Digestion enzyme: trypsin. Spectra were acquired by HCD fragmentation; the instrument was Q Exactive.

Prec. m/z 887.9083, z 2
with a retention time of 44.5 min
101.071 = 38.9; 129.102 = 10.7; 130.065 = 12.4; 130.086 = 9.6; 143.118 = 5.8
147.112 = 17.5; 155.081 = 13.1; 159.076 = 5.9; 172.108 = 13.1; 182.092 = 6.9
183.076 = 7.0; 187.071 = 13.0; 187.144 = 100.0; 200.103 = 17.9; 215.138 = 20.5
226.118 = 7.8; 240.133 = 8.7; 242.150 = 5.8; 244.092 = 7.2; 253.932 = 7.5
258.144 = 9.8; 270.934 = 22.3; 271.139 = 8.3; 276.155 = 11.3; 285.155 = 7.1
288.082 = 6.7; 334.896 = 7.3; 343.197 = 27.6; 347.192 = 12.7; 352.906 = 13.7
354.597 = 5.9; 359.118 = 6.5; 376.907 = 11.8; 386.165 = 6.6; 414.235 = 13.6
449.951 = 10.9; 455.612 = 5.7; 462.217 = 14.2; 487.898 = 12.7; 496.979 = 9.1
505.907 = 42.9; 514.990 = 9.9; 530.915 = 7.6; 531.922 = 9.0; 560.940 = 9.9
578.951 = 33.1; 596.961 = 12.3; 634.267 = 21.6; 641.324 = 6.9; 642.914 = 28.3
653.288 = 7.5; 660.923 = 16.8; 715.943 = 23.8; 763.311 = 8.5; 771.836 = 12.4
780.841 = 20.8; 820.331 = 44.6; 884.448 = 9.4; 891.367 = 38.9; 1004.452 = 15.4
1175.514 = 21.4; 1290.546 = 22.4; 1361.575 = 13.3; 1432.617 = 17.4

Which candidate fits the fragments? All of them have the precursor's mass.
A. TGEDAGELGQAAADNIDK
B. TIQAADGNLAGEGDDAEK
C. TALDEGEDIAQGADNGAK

Choose B, TIQAADGNLAGEGDDAEK. In terms of matched b and y ions, the counts are 2 for A, 18 for B and 1 for C.

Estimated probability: 0.99
Identified fragments: imm Q = 101.071 | y1-H2O = 129.102 | y1-NH3 = 130.086 | y1 = 147.112 | internal AD-CO = 159.076 | internal QA-CO = 172.108 | internal AD = 187.071 | a2 = 187.144 | internal QA = 200.103 | b2 = 215.138 | internal IQ = 242.150 | internal ADG = 244.092 | y2-H2O = 258.144 | internal QAA = 271.139 | y2 = 276.155 | internal GNL = 285.155 | internal GDD = 288.082 | b3 = 343.197 | y3 = 347.192 | internal GEGD = 359.118 | internal QAAD = 386.165 | b4 = 414.235 | y4 = 462.217 | y6 = 634.267 | y7 = 763.311 | y16-H2O++ = 771.836 | y16++ = 780.841 | y8 = 820.331 | b9 = 884.448 | y9 = 891.367 | y10 = 1004.452 | y12 = 1175.514 | y13 = 1290.546 | y14 = 1361.575 | y15 = 1432.617